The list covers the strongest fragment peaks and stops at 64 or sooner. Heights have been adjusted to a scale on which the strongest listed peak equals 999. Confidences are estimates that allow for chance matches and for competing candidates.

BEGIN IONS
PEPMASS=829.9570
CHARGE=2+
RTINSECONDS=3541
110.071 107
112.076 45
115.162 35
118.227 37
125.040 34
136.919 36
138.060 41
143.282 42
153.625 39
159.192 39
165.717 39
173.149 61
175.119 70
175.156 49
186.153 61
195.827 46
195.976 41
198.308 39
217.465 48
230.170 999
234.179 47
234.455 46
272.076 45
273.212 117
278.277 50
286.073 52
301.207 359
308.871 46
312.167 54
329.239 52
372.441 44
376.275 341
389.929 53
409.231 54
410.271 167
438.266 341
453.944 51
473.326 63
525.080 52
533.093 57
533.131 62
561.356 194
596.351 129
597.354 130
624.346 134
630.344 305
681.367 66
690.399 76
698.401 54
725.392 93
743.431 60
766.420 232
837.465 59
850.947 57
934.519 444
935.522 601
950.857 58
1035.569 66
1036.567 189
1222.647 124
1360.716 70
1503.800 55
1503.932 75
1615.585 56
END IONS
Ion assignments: 376.28 (y1+ +K[+229.1629]); 561.36 (y3+ +GQ); 690.40 (y4+ +E); 837.47 (y5+ +F); 934.52 (y6+ +P); 1035.57 (y7+ +T); 301.21 (b1+ +[+229.1629]-A); 438.27 (b2+ +H); 624.35 (b3+ +W); 725.39 (b4+ +T); 273.21 (a1+); 410.27 (a2+); 596.35 (a3+); 110.07 (immonium H); 230.17 (intact tag)
Sequence: [+229.1629]-AHWTPFEGQK[+229.1629] (very high, 99%)
Mods: a TMT 6/10/11-plex tag on the N-terminus and a TMT 6/10/11-plex tag on K10
Monoisotopic mass: 1657.8982 Da
Mass error: +0.7 ppm
Intensity explained: 49%
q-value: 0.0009
Stretches of unproven order: G8-Q9

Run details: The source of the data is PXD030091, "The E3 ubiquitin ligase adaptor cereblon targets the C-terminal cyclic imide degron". Species listed for the study: Homo sapiens and Bos taurus. Sample conditions: strain: HEK293T; material: cells. Peptides were generated by digestion with trypsin. Acquisition details: instrument Orbitrap Fusion Lumos, fragmentation HCD.